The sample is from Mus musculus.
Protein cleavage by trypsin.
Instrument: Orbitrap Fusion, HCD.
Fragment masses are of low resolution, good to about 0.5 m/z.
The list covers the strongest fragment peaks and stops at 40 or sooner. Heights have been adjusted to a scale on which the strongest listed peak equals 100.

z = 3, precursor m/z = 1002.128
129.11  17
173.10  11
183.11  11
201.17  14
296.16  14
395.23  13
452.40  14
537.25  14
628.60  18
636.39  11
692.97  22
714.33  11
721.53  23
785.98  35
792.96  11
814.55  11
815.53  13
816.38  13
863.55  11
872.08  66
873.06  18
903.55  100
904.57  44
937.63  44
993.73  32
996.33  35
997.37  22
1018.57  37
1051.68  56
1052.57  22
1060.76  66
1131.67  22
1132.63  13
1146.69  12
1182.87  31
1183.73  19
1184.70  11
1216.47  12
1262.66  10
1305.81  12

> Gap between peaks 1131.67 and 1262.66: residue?
With a residue mass of 131.04, methionine (M) matches the gap of 130.99.

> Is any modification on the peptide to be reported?
Modifications to report: none.

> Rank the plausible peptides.
GTHVYRGPEEEEGEGDMLDPGLVMTGTK, confident, 99%

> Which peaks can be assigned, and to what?
903.55 → y(9)
872.08 → b(16)++
1051.68 → b(19)++
937.63 → b(17)++
904.57 → y(9) 13C
1018.57 → y(10)
996.33 → precursor-H2O+++
785.98 → b(14)++
993.73 → b(18)++
721.53 → b(13)++
692.97 → b(12)++
1131.67 → y(11)
628.60 → b(11)++
129.11 → y(1)-H2O
296.16 → b(3)
537.25 → y(5)
452.40 → y(9)++
395.23 → b(4)
1132.63 → y(11) 13C
1305.81 → y(24)++
636.39 → y(6)
814.55 → b(15)++
714.33 → b(6)
1262.66 → y(12)

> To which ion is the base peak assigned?
The peak at m/z 903.55 is y(9): the last 9 residues (PGLVMTGTK), charge 1+.